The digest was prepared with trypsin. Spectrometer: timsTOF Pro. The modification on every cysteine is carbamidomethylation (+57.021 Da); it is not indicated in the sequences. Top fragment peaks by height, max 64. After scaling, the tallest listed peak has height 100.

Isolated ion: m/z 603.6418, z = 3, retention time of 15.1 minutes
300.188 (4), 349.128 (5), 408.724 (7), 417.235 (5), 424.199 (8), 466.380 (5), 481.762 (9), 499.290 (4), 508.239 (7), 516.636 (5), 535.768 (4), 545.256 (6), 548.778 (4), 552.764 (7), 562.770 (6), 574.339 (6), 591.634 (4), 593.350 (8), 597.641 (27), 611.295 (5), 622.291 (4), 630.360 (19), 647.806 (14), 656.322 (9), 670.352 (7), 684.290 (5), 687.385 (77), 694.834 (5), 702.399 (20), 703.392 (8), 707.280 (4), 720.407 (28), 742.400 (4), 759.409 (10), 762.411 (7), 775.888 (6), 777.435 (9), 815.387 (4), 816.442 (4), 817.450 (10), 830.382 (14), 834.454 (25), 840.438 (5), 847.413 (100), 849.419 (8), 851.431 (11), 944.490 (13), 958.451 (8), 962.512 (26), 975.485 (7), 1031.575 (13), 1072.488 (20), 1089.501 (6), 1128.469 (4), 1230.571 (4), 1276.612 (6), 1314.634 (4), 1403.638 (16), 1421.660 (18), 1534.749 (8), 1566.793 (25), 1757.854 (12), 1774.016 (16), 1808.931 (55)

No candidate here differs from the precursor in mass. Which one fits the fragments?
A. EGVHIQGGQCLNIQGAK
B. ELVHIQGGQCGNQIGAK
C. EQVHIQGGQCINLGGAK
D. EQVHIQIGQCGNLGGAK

The answer is B, ELVHIQGGQCGNQIGAK.

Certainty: confident, 99%
Identified fragments: 630.360: y6, 687.385: y7, 847.413: y8, 975.485: y9, 1089.501: y11, 545.256: y11++, 1566.793: y15, 840.438: y16++, 720.407: b6, 777.435: b7, 834.454: b8, 962.512: b9, 481.762: b9++, 1421.660: b13, 1534.749: b14, 499.290: y5-NH3, 670.352: y7-NH3, 830.382: y8-NH3, 958.451: y9-NH3, 508.239: y10-NH3++, 1072.488: y11-NH3, 574.339: b5-H2O, 702.399: b6-H2O, 759.409: b7-H2O, 816.442: b8-H2O, 408.724: b8-H2O++, 944.490: b9-H2O, 552.764: b10-H2O++, 1403.638: b13-H2O, 597.641: parent-H2O+++